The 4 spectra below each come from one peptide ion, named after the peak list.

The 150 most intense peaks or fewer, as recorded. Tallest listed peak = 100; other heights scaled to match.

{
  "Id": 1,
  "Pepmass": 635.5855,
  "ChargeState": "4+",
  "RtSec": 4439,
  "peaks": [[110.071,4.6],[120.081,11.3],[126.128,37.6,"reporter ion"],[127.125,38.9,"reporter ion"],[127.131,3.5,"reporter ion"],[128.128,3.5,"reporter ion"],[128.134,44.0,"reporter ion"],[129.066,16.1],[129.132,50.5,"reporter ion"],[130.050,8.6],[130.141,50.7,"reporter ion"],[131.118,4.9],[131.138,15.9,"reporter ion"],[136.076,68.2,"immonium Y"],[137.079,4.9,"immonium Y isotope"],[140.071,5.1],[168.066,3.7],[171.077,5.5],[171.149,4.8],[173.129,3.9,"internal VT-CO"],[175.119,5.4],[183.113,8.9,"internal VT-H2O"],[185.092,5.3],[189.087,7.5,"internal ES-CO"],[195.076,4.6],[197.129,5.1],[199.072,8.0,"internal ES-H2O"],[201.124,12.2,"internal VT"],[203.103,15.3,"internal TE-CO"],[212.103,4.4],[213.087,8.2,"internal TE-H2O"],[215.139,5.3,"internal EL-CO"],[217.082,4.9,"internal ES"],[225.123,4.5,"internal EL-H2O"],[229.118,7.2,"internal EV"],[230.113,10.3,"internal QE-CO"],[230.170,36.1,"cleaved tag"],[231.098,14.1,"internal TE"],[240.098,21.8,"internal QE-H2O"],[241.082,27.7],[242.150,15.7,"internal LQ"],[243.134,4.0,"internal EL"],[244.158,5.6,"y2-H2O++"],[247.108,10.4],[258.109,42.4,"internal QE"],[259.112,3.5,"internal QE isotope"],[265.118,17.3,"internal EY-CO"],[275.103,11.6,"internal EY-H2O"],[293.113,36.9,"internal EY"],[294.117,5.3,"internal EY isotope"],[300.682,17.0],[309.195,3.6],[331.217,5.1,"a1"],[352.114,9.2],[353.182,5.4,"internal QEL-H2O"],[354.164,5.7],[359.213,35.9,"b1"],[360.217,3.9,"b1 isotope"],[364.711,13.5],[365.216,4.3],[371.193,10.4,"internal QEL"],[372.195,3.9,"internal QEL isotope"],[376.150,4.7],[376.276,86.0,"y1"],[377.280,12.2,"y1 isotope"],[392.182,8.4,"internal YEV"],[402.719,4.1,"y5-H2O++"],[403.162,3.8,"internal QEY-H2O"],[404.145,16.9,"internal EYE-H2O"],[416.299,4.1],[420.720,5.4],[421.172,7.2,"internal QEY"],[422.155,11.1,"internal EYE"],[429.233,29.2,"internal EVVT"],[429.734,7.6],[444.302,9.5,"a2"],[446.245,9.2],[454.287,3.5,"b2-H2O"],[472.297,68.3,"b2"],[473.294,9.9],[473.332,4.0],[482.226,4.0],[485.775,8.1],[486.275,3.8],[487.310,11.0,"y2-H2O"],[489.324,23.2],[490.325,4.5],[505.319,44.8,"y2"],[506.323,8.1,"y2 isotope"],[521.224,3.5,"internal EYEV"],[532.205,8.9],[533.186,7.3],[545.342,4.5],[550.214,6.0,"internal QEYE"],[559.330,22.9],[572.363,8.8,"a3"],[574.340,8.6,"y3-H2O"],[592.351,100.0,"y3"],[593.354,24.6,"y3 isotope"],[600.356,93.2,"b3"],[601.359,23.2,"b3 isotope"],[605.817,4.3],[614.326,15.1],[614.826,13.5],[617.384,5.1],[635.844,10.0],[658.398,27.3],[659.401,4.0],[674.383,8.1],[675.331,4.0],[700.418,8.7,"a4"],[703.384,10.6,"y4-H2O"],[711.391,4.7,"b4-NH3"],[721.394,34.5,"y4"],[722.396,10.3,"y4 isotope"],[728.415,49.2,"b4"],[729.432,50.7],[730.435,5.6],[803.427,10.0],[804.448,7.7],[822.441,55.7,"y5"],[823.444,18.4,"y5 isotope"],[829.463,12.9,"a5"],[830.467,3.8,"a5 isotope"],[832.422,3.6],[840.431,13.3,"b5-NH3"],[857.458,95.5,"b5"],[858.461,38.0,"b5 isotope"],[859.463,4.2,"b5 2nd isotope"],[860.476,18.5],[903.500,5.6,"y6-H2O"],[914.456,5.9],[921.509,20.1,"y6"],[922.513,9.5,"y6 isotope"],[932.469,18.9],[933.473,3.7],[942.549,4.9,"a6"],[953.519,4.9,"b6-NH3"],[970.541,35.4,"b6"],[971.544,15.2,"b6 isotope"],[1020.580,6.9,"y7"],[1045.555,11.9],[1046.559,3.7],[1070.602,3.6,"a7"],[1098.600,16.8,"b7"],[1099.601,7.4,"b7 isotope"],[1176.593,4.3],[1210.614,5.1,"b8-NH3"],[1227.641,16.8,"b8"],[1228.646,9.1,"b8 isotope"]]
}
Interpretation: [TMT6plex]-ELQQELQEYEVVTESEK[TMT6plex]
How sure: confident
Could also be: none
Elemental formula: C105[13C]8H181N23[15N]2O40
Error: +0.9 ppm
Matched intensity: 77%
Backbone bonds with an ion: 15 of 16

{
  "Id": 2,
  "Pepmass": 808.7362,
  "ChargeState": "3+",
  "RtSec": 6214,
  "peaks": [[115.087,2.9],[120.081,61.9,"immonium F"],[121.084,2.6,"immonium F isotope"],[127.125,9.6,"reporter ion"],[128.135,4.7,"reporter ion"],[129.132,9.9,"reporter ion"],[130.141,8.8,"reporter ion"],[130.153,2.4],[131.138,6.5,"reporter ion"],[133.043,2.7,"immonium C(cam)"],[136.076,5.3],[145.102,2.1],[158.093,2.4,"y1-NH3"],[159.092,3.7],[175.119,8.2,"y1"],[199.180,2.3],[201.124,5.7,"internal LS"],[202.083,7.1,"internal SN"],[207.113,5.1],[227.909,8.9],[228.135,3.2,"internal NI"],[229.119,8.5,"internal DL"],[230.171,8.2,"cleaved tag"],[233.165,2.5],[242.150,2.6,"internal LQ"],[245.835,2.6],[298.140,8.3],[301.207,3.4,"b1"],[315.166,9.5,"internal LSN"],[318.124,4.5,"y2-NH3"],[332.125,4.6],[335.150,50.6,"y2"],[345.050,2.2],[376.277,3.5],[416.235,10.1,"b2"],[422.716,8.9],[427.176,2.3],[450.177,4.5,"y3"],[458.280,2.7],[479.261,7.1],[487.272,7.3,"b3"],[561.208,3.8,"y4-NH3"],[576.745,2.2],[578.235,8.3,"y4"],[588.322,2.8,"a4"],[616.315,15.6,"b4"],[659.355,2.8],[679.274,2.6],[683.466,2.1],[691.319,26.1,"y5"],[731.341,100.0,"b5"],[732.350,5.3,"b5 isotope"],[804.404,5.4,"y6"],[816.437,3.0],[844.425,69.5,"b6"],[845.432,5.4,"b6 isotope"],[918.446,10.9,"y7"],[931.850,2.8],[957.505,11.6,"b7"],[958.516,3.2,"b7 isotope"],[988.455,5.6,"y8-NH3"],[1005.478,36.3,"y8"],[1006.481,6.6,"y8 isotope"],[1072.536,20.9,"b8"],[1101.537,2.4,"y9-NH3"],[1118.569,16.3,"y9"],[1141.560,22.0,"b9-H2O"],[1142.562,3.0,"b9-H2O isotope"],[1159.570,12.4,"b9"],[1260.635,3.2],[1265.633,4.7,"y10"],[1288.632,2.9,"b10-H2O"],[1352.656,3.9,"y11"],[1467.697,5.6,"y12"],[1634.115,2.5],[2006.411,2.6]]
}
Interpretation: [TMT6plex]-ADAEDLLDSFLSNILQDC[Carbamidomethyl]R
How sure: confident
Could also be: none
Elemental formula: C100[13C]4H167N26[15N]O37S
Error: +1.1 ppm
Matched intensity: 87%
Backbone bonds with an ion: 18 of 18

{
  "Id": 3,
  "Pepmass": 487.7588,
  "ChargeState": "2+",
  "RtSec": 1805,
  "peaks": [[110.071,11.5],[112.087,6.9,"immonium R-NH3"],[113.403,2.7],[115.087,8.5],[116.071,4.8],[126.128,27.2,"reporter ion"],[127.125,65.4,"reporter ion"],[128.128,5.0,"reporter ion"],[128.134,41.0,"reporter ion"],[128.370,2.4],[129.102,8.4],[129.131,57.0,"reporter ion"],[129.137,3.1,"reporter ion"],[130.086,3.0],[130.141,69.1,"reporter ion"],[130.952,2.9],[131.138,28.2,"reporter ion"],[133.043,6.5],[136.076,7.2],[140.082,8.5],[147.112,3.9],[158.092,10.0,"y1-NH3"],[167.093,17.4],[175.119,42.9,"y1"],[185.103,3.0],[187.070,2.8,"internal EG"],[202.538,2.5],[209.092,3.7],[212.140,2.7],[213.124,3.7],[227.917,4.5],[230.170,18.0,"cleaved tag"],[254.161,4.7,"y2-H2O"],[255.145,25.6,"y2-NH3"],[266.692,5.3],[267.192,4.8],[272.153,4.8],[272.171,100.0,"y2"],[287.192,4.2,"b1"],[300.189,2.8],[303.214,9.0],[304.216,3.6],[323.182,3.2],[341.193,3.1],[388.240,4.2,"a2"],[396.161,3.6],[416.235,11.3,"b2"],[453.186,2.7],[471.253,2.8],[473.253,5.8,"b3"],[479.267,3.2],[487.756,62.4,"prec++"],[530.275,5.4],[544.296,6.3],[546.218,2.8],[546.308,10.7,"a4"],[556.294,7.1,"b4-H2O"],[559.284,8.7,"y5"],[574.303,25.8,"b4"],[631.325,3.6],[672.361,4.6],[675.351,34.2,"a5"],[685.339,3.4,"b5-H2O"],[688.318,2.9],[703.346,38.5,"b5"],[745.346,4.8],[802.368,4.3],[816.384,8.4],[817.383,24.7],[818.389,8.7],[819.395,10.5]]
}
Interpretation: [TMT6plex]-GEGTEPR
How sure: confident
Could also be: none
Elemental formula: C37[13C]4H68N11[15N]O15
Error: -0.1 ppm
Matched intensity: 75%
Backbone bonds with an ion: 6 of 6

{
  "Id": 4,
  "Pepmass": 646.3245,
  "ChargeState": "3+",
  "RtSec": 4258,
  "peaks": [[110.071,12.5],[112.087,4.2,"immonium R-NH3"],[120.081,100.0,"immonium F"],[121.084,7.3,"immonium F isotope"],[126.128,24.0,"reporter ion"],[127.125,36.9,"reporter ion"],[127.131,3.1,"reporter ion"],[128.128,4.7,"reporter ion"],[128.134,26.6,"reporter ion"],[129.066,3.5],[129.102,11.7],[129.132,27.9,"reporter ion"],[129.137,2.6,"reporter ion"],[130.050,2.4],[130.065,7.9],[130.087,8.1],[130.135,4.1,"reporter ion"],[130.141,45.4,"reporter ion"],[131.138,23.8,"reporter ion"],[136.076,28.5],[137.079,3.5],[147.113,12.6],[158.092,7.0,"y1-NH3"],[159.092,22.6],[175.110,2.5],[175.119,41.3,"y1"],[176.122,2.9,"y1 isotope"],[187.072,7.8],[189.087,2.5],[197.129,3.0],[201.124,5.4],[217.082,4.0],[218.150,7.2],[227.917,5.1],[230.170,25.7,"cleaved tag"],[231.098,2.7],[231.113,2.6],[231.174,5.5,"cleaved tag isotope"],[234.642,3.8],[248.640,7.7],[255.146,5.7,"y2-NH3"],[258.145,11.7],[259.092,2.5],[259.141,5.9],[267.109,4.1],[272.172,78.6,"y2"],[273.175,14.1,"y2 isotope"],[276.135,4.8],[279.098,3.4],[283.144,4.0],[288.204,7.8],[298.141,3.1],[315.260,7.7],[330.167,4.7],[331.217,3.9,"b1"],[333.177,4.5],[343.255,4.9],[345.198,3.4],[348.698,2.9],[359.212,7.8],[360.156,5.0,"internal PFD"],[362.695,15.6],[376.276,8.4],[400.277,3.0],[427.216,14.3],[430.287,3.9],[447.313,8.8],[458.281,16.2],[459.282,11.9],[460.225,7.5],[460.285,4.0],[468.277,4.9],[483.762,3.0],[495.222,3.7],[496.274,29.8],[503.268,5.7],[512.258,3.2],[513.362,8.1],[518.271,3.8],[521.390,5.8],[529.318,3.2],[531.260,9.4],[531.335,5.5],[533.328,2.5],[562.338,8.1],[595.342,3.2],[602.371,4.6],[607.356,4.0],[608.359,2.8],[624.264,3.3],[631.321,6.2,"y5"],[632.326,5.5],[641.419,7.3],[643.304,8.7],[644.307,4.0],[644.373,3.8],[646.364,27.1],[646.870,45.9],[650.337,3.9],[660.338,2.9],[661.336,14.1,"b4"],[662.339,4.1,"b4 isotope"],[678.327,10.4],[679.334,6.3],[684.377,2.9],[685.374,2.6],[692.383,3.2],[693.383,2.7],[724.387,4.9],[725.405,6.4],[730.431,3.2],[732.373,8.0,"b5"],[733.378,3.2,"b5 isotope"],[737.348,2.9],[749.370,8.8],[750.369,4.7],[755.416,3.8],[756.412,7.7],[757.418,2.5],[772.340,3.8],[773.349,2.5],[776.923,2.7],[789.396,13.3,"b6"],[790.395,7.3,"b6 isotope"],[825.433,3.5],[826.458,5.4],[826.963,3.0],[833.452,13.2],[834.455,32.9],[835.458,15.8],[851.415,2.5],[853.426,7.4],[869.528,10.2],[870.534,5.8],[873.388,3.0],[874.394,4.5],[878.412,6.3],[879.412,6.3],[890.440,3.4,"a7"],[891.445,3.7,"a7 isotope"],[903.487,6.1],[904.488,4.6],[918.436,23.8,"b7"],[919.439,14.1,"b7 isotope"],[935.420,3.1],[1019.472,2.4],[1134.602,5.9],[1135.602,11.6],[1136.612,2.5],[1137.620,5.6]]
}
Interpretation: [TMT6plex]-TQSDAGEFQLPFDPR
How sure: confident
Could also be: none
Elemental formula: C83[13C]4H130N21[15N]O28
Error: -0.7 ppm
Matched intensity: 43%
Backbone bonds with an ion: 8 of 14

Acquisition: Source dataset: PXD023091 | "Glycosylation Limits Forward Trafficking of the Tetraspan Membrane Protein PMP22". Biological source: Homo sapiens. The study asks how N-glycosylation and ER quality control factors limit plasma membrane trafficking of PMP22 and its Charcot-Marie-Tooth disease variants. Myc-tagged wild type, glycosylation-deficient N41Q and unstable L16P PMP22 were expressed in HEK293 cells and co-immunoprecipitated with anti-myc beads; interacting proteins were quantified by TMT 6-plex against mock (untagged) controls. Sample conditions: strain: HEK293; material: cell lysate; treatment: anti-myc co-immunoprecipitation (PMP22 bait); extract: anti-myc immunoprecipitate; method: TMT 6-plex, MudPIT LC-MS/MS. The digestion used trypsin. Fragmentation used: HCD.